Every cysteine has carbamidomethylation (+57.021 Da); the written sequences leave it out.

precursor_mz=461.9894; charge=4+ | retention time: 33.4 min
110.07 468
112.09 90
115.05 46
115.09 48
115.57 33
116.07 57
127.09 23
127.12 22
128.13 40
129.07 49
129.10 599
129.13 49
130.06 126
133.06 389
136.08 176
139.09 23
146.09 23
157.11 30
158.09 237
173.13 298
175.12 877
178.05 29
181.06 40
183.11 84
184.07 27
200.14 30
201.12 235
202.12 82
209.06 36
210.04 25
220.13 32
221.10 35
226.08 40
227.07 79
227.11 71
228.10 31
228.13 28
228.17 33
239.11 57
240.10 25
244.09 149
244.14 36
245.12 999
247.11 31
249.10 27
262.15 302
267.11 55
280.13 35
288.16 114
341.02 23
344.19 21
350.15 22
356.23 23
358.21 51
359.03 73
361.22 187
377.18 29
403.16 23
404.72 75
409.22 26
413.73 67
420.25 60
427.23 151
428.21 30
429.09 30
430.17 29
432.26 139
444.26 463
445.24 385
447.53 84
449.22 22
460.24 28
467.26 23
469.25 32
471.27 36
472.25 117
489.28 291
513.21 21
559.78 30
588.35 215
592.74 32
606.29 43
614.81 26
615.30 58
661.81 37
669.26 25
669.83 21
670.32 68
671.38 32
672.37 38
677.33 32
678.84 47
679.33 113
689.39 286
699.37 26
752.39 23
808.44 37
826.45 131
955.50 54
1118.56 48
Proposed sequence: DQVKQQYEHTVQVSR, probability 99%
Monoisotopic mass: 1843.9177 Da
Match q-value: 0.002
Protein match: SEC14-like protein 2 (Sec14l2, Q99J08)
Location: 272-286
Taxon: Mus musculus
Neutral mass: 1843.928 Da
Stretches of unproven order: D1-Q2, V3-Q6
Interpreted peaks: 175.12 (y1); 262.15 (y2); 361.22 (y3); 489.28 (y4); 588.35 (y5); 689.39 (y6); 826.45 (y7); 413.73 (y7++); 955.50 (y8); 1118.56 (y9); 559.78 (y9++); 244.09 (b2); 157.11 (y1-H2O); 158.09 (y1-NH3); 244.14 (y2-H2O); 245.12 (y2-NH3); 344.19 (y3-NH3); 471.27 (y4-H2O); 472.25 (y4-NH3); 671.38 (y6-H2O); 672.37 (y6-NH3); 808.44 (y7-H2O); 404.72 (y7-H2O++); 469.25 (y8-H2O++); 614.81 (y10-H2O++); 615.30 (y10-NH3++); 679.33 (y11-NH3++); 226.08 (b2-H2O); 227.07 (b2-NH3); 669.83 (b11-H2O++); 670.32 (b11-NH3++); 173.13 (internal-TV-CO); 183.11 (internal-TV-H2O); 200.14 (internal-QV-CO); 201.12 (internal-TV); 221.10 (internal-HT-H2O); 228.13 (internal-QV); 228.17 (internal-VK); 239.11 (internal-HT); 249.10 (internal-EH-H2O); 267.11 (internal-EH); 356.23 (internal-QVK); 430.17 (internal-YEH); 110.07 (H immonium); 112.09 (R-NH3 immonium); 136.08 (Y immonium)

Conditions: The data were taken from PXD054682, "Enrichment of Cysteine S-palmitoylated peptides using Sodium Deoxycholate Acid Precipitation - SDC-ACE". Organisms in this study: Acyrthosiphon pisum and Mus musculus. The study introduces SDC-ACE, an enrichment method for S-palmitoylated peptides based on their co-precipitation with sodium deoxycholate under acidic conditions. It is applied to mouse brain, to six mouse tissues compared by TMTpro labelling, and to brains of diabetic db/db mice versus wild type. The sample: material: tissue membrane protein fraction (pooled TMT mix of six tissues); tmt channels: kidney, heart, brain, liver, brown adipose tissue, white adipose tissue (2 replicates each), tissue mixture; extract: SDC-ACE enriched de-palmitoylated peptides; method: TMTpro labelling, high pH RP fractionation, Orbitrap Exploris 480, HCD; fraction: high pH fraction 02. The peptides come from proteins digested with trypsin. The experiment used HCD for fragmentation.